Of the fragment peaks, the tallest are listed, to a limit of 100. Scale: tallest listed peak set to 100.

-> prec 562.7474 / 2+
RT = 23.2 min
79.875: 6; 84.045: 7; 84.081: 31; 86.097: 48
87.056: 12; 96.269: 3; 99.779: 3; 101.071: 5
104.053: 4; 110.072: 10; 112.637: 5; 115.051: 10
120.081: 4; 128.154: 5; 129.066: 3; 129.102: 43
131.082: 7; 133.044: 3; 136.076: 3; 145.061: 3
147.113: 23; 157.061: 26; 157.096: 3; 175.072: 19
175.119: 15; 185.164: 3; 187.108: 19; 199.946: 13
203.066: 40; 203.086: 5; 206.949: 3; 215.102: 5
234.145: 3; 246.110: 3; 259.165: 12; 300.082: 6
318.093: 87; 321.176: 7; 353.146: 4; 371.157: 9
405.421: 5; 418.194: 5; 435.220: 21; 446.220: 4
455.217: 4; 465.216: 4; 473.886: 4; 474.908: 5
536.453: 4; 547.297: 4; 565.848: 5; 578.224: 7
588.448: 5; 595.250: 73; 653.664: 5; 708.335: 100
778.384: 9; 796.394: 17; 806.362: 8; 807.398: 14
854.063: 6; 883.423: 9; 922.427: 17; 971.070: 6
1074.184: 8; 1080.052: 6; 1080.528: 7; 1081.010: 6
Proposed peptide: SDDVLC(+57.02)NSSK - 99%
Modified residues: carbamidomethylation on C6
Error: -1.2 ppm
Backbone bonds with an ion: 8 of 9
Protein: Ubiquitin associated protein 2 (A0A5K4F6F3)
Protein positions: 200-209
Peak annotations:
- 84.081: imm(K-NH3)
- 86.097: imm(L/I)
- 87.056: imm(N)
- 129.102: y1-H2O
- 133.044: imm(C(cam))
- 147.113: y1
- 175.072: a2
- 187.108: int(DV-CO)
- 203.066: b2
- 215.102: int(DV)
- 234.145: y2
- 300.082: b3-H2O
- 318.093: b3
- 321.176: y3
- 418.194: y4-NH3
- 435.220: y4
- 578.224: y5-NH3
- 595.250: y5
- 708.335: y6
- 807.398: y7
- 922.427: y8

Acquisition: Sample: Schistosoma mansoni. Sample details: material: esophageal fragment; time: adult, 45 days after mouse infection. The digesting enzyme was trypsin.